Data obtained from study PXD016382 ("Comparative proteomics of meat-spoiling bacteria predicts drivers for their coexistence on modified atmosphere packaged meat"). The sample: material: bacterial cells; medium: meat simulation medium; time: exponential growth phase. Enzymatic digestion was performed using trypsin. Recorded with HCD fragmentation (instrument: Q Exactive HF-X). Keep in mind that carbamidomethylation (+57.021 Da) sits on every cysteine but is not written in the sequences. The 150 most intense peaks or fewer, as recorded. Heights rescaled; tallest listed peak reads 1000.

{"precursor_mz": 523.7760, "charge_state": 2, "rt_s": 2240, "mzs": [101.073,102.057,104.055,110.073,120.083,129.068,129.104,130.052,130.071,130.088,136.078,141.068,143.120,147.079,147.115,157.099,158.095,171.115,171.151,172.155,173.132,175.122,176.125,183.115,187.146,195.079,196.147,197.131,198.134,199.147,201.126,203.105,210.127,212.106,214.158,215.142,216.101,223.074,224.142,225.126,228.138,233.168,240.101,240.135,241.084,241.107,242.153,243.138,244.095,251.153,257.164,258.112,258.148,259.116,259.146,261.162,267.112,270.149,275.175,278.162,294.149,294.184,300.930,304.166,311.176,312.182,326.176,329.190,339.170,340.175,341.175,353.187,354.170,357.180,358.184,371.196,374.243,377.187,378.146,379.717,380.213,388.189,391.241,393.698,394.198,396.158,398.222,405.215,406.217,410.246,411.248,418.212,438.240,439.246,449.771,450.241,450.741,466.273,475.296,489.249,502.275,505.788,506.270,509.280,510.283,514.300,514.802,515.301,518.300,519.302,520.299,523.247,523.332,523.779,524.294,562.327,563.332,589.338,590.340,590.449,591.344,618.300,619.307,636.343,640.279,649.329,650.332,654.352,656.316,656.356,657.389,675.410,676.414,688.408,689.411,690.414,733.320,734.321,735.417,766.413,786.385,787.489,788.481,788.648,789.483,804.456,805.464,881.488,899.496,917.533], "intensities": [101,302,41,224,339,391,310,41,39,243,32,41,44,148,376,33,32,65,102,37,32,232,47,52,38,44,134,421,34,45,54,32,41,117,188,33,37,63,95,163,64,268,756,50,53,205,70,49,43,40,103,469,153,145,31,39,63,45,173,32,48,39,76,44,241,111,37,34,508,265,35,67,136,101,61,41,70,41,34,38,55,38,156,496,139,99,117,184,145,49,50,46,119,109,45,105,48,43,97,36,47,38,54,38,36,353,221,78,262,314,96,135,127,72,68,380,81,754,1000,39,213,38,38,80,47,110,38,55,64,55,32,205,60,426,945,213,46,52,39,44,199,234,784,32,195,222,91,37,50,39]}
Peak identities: 147.115 (y1), 294.184 (y2), 391.241 (y3), 649.329 (y5), 786.385 (y6), 393.698 (y6(2+)), 450.241 (y7(2+)), 261.162 (b2), 398.222 (b3), 656.316 (b5), 377.187 (b6(2+)), 129.104 (y1-H2O), 130.088 (y1-NH3), 502.275 (y4-H2O), 380.213 (b3-H2O), 233.168 (a2), 523.779 (precursor(2+)), 102.057 (E immonium), 110.073 (H immonium), 120.083 (F immonium), 394.198 (y6(2+) 13C), 450.741 (y7(2+) 13C), 650.332 (y5 13C)
Sequences that fit:
1. FLHEEPFK (confidence 0.98)
Mods: none; Molecular formula: C51H71N11O13; Intensity explained: 18%; Cleavages seen: 6 of 7; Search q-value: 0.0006; Source protein: Mannosylglycerate hydrolase (mngB, A0AAW9K795); Location: 195-202; Organism: Carnobacterium maltaromaticum; Neutral mass: 1045.537 Da; Residues whose order the peaks leave open: none
Probable co-eluting peptide: QLELSTVQK/2 at m/z 523.31, with 242.153 (b2), 275.175 (y2), 371.196 (b3), 374.243 (y3), 475.296 (y4), 562.327 (y5), 675.410 (y6), 804.456 (y7), 899.496 (b8)